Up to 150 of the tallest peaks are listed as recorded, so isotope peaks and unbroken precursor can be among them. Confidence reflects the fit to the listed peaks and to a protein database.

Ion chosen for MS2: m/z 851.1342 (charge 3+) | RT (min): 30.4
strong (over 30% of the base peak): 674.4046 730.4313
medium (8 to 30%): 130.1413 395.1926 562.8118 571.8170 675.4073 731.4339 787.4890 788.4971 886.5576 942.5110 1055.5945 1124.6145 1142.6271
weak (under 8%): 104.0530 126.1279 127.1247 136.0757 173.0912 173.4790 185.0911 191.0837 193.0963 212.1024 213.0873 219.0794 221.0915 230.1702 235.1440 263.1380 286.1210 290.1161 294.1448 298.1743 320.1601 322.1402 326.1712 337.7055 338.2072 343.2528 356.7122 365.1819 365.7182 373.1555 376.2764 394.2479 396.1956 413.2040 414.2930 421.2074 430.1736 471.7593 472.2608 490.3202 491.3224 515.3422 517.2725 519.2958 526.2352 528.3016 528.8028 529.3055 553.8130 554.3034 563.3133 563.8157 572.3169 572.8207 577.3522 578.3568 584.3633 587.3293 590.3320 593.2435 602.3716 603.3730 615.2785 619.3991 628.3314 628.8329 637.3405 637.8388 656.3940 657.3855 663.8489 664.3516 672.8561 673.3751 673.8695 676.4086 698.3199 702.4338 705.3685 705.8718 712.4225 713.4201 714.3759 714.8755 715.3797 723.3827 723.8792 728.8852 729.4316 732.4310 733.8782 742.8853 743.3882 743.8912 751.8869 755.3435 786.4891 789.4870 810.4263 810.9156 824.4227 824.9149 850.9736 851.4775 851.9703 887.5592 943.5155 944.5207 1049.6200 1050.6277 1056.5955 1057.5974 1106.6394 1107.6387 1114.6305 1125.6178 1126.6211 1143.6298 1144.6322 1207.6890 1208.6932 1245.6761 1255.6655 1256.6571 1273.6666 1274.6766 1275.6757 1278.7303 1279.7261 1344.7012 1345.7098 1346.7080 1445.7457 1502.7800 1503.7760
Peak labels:
imm(M) 104.0530
tag reporter 126.1279
tag reporter 127.1247
tag reporter 130.1413
imm(Y) 136.0757
internal AT 173.0912
internal PS 185.0911
internal SM-28 191.0837
internal GY-28 193.0963
internal PD 213.0873
internal SM 219.0794
internal GY 221.0915
intact tag 230.1702
internal YV-28 235.1440
internal YV 263.1380
internal SMA 290.1161
internal IPS 298.1743
internal GYV 320.1601
internal TGY 322.1402
internal PDL 326.1712
y4^2 337.7055
y4^2 isotope 338.2072
b1 343.2528
y1 376.2764
y5^2 394.2479
internal PDLS 413.2040
b2 414.2930
internal TGYV 421.2074
y2 490.3202
y2 isotope 491.3224
b3 515.3422
y3 577.3522
y3 isotope 578.3568
b4-18 584.3633
b4 602.3716
b4 isotope 603.3730
internal PDLSMA 615.2785
y4-18 656.3940
y4 674.4046
y4 isotope 675.4073
y4 2nd isotope 676.4086
a5 702.4338
b5-18 712.4225
b5-18 isotope 713.4201
b5 730.4313
b5 isotope 731.4339
b5 2nd isotope 732.4310
y5 787.4890
y5 isotope 788.4971
y6 886.5576
y6 isotope 887.5592
b7 942.5110
b7 isotope 943.5155
b7 2nd isotope 944.5207
y7 1049.6200
y7 isotope 1050.6277
b8 1055.5945
b8 isotope 1056.5955
b8 2nd isotope 1057.5974
y8 1106.6394
y8 isotope 1107.6387
a9 1114.6305
b9-18 1124.6145
b9-18 isotope 1125.6178
b9-18 2nd isotope 1126.6211
b9 1142.6271
b9 isotope 1143.6298
b9 2nd isotope 1144.6322
y9 1207.6890
y9 isotope 1208.6932
a10 1245.6761
b10-18 1255.6655
b10 1273.6666
b10 isotope 1274.6766
b10 2nd isotope 1275.6757
y10 1278.7303
y10 isotope 1279.7261
b11 1344.7012
b11 isotope 1345.7098
b11 2nd isotope 1346.7080
b12 1445.7457
b13 1502.7800
b13 isotope 1503.7760
Assignment: [TMT6plex]-LATSQPDLSMATGYVIPSNK[TMT6plex], very strong, 99%
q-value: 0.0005
Protein match: Hydroxyproline-rich cell wall protein (CHLRE_16g693601v5, A0A2K3CSD6)
Protein's organism: Chlamydomonas reinhardtii
Precursor neutral mass: 2550.381 Da
Order taken from the database: P6-D7

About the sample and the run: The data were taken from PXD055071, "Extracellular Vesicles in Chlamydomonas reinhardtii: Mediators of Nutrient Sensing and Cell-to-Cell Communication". Sample: Chlamydomonas reinhardtii. Sample details: material: extracellular vesicles from culture medium. The proteins underwent trypsin digestion. Instrument: Orbitrap Fusion; fragmentation: HCD.